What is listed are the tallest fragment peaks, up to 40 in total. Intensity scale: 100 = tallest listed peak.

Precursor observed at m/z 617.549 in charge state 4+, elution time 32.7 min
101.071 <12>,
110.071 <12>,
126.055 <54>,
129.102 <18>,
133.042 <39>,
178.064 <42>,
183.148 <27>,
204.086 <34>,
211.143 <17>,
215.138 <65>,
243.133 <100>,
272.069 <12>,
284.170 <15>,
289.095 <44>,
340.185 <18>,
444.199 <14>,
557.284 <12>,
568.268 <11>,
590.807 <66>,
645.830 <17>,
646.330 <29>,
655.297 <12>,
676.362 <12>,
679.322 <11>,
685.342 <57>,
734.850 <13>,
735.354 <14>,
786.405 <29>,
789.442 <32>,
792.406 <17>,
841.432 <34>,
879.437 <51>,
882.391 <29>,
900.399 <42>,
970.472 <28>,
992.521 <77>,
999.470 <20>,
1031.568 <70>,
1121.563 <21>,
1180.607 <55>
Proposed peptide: ITHSESSTGVC[Carbamidomethyl]QPLEGVGALC[Carbamidomethyl]HK (very high, 99%)
Modified residues: carbamidomethylation on C11 and carbamidomethylation on C21 | Calculated mass: 2466.1631 Da | Intensity explained: 62% | Backbone bonds with an ion: 12 of 22 | Precursor neutral mass: 2466.167 Da | Order not shown by the fragments: I1-T2, H3-E5, S7-G9, C11-Q12, P13-L14, G16-V17, G18-A19, H22-K23
Peak identities: y2 = 284.170, y3 = 444.199, y4 = 557.284, y6 = 685.342, y8 = 841.432, y9 = 970.472, y11 = 1180.607, y11++ = 590.807, y13++ = 734.850, b2 = 215.138, b5 = 568.268, b6 = 655.297, b9 = 900.399, b10 = 999.470, y1-H2O = 129.102, y12-H2O++ = 645.830, b9-H2O = 882.391, int PL-CO = 183.148, int PL = 211.143, int LE = 243.133, int C[Carbamidomethyl]Q = 289.095, int PLE = 340.185, imm. Q = 101.071, imm. H = 110.071, imm. C(cam) = 133.042, y13++ iso1 = 735.354

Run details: Source organism: Actinia fragacea. Recorded for this sample: extract: SDT buffer protein extract, trypsin digest. Protease for the digest: trypsin. What were the spectra measured on? Q Exactive HF.